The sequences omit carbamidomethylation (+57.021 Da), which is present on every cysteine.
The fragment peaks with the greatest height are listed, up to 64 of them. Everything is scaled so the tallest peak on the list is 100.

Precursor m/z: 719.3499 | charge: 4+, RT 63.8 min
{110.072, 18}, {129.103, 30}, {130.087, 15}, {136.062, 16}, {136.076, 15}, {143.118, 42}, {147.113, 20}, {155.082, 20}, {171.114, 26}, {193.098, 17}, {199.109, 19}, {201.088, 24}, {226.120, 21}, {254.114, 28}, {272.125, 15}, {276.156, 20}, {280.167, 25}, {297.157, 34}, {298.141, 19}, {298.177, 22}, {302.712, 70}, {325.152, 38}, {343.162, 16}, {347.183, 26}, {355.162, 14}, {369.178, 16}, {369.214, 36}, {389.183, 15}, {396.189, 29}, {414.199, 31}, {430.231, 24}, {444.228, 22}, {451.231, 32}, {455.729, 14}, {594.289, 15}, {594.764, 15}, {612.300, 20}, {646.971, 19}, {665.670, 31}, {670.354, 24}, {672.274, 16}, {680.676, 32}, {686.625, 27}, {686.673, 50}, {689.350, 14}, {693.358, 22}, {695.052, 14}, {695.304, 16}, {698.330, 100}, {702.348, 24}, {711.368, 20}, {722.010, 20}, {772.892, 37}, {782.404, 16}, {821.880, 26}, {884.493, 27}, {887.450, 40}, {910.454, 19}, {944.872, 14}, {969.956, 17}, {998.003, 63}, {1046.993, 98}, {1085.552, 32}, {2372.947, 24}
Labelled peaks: y1 = 147.113, y2 = 276.156, y4 = 430.231, y9 = 887.450, y9++ = 444.228, y11 = 1085.552, y16++ = 821.880, y19++ = 969.956, y19+++ = 646.971, y21++ = 1046.993, y21+++ = 698.330, y22+++ = 722.010, b2 = 201.088, b3 = 272.125, b4 = 343.162, b5 = 414.199, b7 = 612.300, b8 = 711.368, b9 = 782.404, y1-H2O = 129.103, y1-NH3 = 130.087, y16-H3PO4++ = 772.892, y21-H3PO4++ = 998.003, b3-H2O = 254.114, b4-H2O = 325.152, b5-H2O = 396.189, b7-H2O = 594.289, b8-H2O = 693.358, internal-VA-CO = 143.118, internal-PG = 155.082, internal-VA = 171.114, internal-PT = 199.109, internal-QP = 226.120, internal-PTV-H2O = 280.167, internal-PAQ = 297.157, internal-PTV = 298.177, internal-APTV = 369.214, internal-PGPAQ = 451.231, imm(H) = 110.072
Possible peptides: {"EAAAAPTVAPGPAQPGHVS(+79.97)PTPATTSPGEK": 0.90}
PTMs: phosphorylation on S19
Molecular formula: C121H193N34O45P
Error: +3.8 ppm
Explained intensity: 67%
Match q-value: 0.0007
From protein: Numb-like protein (NUMBL, Q9Y6R0)
Position in protein: 245-274
Measured neutral mass: 2873.370 Da
Peptide ends: one end was not made by the enzyme
Order not fixed by the main ion series: E1-A2, P6-T7, P10-G11, P12-Q14, P15-S19, P20-T21, P22-S26, P27-G28

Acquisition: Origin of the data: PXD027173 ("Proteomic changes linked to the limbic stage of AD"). Source species: Homo sapiens. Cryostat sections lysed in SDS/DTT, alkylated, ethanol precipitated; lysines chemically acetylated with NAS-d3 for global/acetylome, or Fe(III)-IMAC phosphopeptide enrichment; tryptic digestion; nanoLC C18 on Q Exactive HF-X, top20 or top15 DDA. Recorded for this sample: material: brain tissue, perirhinal cortex; clinical group: Alzheimer's disease (Braak stage III-IV); extract: Fe(III)-IMAC phosphopeptide enrichment. Proteolytic enzyme: trypsin. Tandem mass spectra were obtained by HCD.